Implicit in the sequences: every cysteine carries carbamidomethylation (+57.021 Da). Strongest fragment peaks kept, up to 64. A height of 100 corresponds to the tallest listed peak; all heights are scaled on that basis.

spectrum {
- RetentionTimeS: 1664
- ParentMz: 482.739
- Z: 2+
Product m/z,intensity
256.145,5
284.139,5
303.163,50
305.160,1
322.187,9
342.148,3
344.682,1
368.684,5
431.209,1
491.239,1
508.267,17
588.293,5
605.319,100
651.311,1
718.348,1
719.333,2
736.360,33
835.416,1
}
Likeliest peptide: EVMPWFR (0.99)
Chemical formula: C46H65N11O10S; Calculated monoisotopic mass: 963.4637 Da; Matched intensity: 98%; Cleavages seen: 4 of 6
Interpreted peaks:
- internal PW-CO, 256.145
- internal PW, 284.139
- y4++, 303.163
- y2-NH3, 305.160
- y2, 322.187
- b3-H2O, 342.148
- y5++, 368.684
- internal PWF, 431.209
- y3-NH3, 491.239
- y3, 508.267
- y4-NH3, 588.293
- y4, 605.319
- y5-NH3, 719.333
- y5, 736.360

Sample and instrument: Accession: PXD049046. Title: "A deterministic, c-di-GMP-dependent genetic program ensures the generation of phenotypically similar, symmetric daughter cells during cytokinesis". The sample was taken from Myxococcus xanthus. Enzyme: trypsin. Mass spectrometer Orbitrap Exploris 480, fragmentation HCD.